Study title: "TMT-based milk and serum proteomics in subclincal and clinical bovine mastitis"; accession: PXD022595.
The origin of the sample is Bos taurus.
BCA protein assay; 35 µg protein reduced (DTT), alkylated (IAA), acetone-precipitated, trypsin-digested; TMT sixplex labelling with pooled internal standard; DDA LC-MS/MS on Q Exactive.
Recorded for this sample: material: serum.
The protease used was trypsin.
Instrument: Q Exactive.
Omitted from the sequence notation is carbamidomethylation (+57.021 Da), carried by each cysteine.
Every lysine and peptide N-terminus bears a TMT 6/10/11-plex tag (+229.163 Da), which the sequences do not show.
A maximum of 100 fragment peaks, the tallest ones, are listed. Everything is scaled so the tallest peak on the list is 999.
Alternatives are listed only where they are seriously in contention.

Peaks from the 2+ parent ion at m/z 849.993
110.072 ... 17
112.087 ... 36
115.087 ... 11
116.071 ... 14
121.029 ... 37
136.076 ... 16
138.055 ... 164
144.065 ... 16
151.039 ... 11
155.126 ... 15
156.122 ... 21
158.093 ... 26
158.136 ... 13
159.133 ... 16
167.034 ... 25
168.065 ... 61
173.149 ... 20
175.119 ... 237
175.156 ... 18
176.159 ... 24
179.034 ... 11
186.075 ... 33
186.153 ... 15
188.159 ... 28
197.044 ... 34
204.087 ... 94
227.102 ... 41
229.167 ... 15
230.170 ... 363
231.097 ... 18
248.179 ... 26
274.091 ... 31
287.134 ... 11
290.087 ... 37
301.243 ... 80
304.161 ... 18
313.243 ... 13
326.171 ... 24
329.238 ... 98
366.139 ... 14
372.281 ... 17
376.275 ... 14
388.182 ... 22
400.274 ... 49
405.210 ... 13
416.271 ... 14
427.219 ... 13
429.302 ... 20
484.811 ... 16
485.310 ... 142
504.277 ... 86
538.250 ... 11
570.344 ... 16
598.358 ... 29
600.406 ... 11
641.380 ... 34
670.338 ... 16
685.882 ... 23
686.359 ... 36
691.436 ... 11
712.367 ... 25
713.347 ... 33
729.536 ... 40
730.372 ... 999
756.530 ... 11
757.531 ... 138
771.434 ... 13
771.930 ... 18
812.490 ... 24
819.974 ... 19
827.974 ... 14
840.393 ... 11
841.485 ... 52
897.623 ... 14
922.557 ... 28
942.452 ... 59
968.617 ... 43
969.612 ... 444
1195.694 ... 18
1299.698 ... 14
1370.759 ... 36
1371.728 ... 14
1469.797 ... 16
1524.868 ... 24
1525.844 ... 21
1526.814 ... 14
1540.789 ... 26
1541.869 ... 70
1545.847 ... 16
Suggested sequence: VAKPDPEVTER (99%)
Modifications: only the fixed ones
Calculated monoisotopic mass: 1697.9718 Da
Share of listed intensity explained: 71%
Bond coverage: 8 of 10
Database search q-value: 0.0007
Protein match: Hemopexin (HPX, Q3SZV7)
Organism: Bos taurus
Neutral mass: 1697.971 Da
Specificity: one end was not made by the enzyme
Stretches of unproven order: P4-D5, P6-E7
Fragment assignments: 112.09 [R-NH3 immonium], 158.09 [y1-NH3], 175.12 [y1], 227.10 [PE internal], 230.17 [whole tag], 231.10 [TE internal], 287.13 [y2-NH3], 301.24 [a1], 304.16 [y2], 326.17 [PEV internal], 329.24 [b1], 372.28 [a2], 388.18 [y3-NH3], 400.27 [b2], 405.21 [y3], 427.22 [PEVT internal], 429.30 [AK internal], 485.31 [b5++], 504.28 [y4], 538.25 [PDPEV internal], 570.34 [KPD internal], 598.36 [b7++], 641.38 [AKPD internal], 685.88 [y10++], 712.37 [y6-H2O], 713.35 [y6-NH3], 729.54 [a3], 730.37 [y6], 757.53 [b3], 841.49 [precursor-NH3++], 942.45 [y8], 969.61 [b5], 1299.70 [y9], 1370.76 [y10], 1524.87 [b10]